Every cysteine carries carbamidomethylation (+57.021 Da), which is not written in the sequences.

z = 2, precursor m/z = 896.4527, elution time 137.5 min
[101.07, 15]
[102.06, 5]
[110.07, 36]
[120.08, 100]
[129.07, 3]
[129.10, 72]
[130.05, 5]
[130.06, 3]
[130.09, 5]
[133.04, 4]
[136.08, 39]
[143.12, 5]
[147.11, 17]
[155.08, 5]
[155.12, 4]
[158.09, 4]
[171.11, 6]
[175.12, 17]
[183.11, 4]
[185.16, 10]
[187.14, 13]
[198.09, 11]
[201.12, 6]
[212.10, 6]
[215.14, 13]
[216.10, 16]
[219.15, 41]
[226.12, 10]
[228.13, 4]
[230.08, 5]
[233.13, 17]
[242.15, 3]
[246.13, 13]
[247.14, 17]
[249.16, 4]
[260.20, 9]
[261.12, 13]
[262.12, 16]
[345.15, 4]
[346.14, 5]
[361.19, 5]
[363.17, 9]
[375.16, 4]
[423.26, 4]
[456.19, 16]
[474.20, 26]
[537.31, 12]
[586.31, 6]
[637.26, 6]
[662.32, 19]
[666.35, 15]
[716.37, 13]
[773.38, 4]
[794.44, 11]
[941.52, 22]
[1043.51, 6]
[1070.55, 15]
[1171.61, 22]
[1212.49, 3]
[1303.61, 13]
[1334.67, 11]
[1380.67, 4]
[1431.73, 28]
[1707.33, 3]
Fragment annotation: 147.11 y1 | 537.31 y4 | 666.35 y5 | 794.44 y6 | 941.52 y7 | 1070.55 y8 | 1171.61 y9 | 586.31 y9^2 | 1334.67 y10 | 1431.73 y11 | 716.37 y11^2 | 773.38 y12^2 | 247.14 b2 | 361.19 b3 | 129.10 y1-18 | 130.09 y1-17 | 219.15 a2 | 212.10 internal NP | 233.13 internal PY-28 | 261.12 internal PY | 262.12 internal FN | 375.16 internal NPY | 102.06 imm(E) | 120.08 imm(F) | 136.08 imm(Y)
Suggested sequence: VFNPYTEFKEFSRK (prob. 0.99)
Calculated monoisotopic mass: 1790.8992 Da; Protein match: EF-hand domain-containing protein D2 (EFHD2, Q96C19); Protein positions: 79-92; Taxon: Homo sapiens; Measured neutral mass: 1790.891 Da

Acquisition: Sample species: Homo sapiens. Recorded for this sample: material: peripheral blood mononuclear cells; treatment: inflammatory stimulation; extract: cytoplasmic protein fraction; method: Q Exactive, shotgun LC-MS/MS. The sample was digested using trypsin. The fragments were produced by HCD.